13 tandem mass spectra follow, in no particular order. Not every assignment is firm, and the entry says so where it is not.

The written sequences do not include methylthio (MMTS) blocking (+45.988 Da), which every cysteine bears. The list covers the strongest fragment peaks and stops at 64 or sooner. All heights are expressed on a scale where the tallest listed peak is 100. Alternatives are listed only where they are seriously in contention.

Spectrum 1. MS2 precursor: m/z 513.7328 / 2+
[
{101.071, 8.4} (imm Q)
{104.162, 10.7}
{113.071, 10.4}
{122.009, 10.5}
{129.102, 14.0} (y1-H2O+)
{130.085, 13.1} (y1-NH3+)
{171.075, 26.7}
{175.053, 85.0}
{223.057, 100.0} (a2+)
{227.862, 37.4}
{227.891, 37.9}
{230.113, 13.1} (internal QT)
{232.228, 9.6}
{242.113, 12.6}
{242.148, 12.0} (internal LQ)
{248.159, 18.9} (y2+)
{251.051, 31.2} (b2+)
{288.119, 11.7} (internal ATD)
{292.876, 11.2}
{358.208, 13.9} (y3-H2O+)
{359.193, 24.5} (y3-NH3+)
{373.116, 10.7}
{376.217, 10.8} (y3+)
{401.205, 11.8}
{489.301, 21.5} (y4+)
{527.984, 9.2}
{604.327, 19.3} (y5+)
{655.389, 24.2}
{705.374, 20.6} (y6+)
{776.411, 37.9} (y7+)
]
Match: TCATDLQTK (0.99)
PTMs: only the fixed ones
Formula: C40H71N11O16S2
Precursor error: -1.1 ppm
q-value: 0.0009

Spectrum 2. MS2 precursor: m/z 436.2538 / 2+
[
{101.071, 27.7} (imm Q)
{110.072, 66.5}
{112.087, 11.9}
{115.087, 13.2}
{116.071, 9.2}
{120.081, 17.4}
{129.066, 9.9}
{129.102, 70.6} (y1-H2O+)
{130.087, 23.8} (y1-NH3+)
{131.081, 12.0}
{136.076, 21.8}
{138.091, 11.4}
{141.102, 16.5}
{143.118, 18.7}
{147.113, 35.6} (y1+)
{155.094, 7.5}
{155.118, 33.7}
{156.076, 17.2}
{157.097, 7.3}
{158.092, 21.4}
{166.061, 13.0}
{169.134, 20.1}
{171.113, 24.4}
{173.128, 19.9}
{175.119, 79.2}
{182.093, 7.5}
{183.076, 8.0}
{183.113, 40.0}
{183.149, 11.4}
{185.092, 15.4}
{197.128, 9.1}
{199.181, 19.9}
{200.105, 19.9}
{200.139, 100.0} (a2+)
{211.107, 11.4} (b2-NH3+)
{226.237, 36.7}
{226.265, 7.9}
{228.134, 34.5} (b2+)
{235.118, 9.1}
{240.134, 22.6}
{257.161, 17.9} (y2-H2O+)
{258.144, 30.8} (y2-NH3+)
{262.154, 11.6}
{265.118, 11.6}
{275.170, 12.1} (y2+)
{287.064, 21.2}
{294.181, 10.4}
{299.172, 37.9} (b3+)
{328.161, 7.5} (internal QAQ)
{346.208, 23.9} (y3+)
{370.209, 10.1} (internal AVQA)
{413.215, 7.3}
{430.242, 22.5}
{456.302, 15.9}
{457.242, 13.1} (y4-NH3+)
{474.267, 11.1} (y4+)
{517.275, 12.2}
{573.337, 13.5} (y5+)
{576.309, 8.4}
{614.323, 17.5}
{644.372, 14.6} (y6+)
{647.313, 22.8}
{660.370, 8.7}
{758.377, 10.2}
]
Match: NLAVQAQK (0.99)
PTMs: none
Formula: C37H66N12O12
Precursor error: +0.8 ppm
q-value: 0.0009

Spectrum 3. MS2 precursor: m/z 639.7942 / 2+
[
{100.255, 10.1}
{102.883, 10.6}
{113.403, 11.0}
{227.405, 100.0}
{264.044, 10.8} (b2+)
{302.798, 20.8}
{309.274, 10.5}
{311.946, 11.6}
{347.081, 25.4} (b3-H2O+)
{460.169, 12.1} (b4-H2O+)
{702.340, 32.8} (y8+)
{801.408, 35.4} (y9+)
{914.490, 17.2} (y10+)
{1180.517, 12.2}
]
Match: NCTIVSPDAGGAK (0.90)
PTMs: only the fixed ones
Formula: C51H87N15O19S2
Precursor error: -0.4 ppm
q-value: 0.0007

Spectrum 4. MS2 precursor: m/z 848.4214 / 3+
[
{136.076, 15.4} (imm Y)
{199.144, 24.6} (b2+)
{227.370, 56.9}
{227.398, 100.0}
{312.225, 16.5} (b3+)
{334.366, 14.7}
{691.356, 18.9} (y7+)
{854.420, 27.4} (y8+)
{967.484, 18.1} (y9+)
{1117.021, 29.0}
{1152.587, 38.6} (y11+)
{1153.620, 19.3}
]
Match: VVLPCSVQEYQVGQLYSVAEASK (0.60)

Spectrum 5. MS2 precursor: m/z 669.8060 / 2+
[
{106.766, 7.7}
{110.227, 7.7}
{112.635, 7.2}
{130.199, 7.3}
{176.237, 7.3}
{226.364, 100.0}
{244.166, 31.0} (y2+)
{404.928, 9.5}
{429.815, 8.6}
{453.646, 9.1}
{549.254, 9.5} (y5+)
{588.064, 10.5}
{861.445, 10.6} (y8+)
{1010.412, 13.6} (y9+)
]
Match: LGGTCVNVGCVPK (0.90)
PTMs: only the fixed ones
Formula: C54H95N15O16S4
Precursor error: +0.8 ppm
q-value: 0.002

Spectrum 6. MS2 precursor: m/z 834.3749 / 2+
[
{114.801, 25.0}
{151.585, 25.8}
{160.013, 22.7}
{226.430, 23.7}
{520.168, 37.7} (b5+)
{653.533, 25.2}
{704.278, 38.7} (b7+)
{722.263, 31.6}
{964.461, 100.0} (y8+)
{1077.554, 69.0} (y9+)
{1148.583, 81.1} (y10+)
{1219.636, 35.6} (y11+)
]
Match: CGNQAAIMELDDTLK (0.90)
PTMs: only the fixed ones
Formula: C67H114N18O25S3
Precursor error: -0.7 ppm
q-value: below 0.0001

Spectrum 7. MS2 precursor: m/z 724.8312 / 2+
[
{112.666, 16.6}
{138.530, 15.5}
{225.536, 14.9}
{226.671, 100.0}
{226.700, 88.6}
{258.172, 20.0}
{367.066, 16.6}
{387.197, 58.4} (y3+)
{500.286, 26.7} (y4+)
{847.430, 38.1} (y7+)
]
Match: (pyro)-QLICDPSYIPDR (0.90)
PTMs: cyclisation to pyroglutamate on the N-terminus
Formula: C63H97N15O20S2
Precursor error: +0.2 ppm
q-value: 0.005

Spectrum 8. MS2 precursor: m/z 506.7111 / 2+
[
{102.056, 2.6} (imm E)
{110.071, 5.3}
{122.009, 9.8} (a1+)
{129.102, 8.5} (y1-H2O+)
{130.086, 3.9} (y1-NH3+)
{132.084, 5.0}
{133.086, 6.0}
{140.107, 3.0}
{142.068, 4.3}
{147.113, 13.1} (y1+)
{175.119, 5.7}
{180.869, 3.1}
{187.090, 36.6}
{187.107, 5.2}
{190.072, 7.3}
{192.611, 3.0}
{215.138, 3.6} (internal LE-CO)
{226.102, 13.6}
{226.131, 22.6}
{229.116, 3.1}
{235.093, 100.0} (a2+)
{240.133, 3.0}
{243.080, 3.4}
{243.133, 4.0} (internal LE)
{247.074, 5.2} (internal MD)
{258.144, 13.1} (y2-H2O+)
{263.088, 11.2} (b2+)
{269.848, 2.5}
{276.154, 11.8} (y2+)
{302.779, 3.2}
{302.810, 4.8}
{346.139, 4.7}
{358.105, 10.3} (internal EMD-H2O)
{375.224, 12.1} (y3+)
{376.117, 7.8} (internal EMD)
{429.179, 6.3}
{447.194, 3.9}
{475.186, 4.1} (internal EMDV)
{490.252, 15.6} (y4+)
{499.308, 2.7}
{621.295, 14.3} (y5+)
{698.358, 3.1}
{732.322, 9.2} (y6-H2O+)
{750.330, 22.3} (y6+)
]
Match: CLEMDVEK (0.99)
PTMs: only the fixed ones
Formula: C40H69N9O15S3
Precursor error: +0.1 ppm
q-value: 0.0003

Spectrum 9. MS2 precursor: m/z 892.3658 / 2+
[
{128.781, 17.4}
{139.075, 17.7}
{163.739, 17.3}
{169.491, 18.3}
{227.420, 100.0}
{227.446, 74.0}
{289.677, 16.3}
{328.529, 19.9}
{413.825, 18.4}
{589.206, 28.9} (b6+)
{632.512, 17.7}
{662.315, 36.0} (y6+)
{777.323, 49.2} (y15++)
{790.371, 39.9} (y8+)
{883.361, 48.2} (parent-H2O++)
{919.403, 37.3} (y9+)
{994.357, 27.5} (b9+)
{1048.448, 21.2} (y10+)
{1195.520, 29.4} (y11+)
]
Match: TEDGGEFEEGASENNAK (0.90)
PTMs: none
Formula: C71H106N20O34
Precursor error: -0.6 ppm
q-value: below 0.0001

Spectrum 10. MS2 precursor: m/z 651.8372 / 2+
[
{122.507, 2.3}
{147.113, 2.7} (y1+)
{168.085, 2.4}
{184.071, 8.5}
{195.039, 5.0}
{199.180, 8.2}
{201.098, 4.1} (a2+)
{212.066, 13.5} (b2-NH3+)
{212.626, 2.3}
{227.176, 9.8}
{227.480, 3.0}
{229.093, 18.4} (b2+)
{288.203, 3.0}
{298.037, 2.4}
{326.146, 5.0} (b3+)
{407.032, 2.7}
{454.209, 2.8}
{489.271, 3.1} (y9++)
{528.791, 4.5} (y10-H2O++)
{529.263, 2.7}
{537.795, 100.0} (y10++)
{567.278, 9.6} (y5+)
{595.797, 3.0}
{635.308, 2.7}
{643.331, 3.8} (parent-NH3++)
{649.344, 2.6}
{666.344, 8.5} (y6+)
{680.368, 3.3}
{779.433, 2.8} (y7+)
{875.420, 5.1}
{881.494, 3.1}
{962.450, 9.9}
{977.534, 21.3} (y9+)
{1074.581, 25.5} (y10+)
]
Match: NNPPTLVGDFTK (0.99)
PTMs: none
Formula: C58H91N15O19
Precursor error: -1.3 ppm
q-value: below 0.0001

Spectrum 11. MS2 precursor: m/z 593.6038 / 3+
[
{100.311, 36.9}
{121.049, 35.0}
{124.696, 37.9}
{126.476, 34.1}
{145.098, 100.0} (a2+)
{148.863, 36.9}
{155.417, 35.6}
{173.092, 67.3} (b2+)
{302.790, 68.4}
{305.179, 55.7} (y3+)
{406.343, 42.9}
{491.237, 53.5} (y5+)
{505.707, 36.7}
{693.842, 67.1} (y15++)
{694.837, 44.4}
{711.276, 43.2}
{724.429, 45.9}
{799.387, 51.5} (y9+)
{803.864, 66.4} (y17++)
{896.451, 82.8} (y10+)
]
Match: ATCAPQHGAPGPGPADASK (0.90)
PTMs: only the fixed ones
Formula: C73H115N23O25S2
Precursor error: +1.1 ppm
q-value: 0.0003

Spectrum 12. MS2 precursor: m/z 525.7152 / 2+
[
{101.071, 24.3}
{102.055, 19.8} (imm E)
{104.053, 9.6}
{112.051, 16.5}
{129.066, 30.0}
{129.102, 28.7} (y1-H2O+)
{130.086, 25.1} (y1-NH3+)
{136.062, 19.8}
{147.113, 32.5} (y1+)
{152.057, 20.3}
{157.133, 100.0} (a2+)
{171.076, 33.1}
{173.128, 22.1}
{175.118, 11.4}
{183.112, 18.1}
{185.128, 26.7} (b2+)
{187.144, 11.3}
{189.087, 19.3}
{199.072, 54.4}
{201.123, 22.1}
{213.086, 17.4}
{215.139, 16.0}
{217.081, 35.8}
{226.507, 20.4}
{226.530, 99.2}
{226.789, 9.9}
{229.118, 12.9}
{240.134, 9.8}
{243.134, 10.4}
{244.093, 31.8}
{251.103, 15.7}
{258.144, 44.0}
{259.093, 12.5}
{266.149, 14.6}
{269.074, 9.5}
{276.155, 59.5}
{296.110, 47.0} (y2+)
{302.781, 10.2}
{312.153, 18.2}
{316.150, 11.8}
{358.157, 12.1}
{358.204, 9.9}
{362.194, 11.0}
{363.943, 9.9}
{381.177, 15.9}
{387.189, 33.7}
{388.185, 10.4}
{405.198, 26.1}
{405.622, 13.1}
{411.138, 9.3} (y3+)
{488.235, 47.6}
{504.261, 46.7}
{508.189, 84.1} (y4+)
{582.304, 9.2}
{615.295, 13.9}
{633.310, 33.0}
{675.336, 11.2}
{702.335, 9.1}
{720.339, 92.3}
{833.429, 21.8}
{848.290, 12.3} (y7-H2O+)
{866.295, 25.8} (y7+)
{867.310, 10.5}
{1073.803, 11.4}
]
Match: ALENDPDCK (0.99)
PTMs: only the fixed ones
Formula: C41H67N11O17S2
Precursor error: +0.1 ppm
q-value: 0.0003

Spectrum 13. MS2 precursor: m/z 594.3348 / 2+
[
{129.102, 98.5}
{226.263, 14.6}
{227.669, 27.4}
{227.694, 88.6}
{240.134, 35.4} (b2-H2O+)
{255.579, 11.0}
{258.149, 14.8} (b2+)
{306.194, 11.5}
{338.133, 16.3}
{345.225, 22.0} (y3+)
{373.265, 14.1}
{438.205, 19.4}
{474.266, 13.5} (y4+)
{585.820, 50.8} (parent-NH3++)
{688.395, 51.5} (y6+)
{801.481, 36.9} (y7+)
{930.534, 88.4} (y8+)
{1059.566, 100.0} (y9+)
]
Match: KEELTLEGIR (0.99)
PTMs: none
Formula: C51H90N14O18
Precursor error: -0.6 ppm
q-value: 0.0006

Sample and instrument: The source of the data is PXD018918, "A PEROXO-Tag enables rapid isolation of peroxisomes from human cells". Sample origin: Homo sapiens. S-Trap digestion with trypsin; pooled whole-cell or IP peptides fractionated by basic reversed-phase HPLC; nano-LC on C18 with Q Exactive HF-X, top-20 data-dependent acquisition for spectral libraries. Proteins were proteolysed with trypsin. The mass spectrometer was Q Exactive HF-X.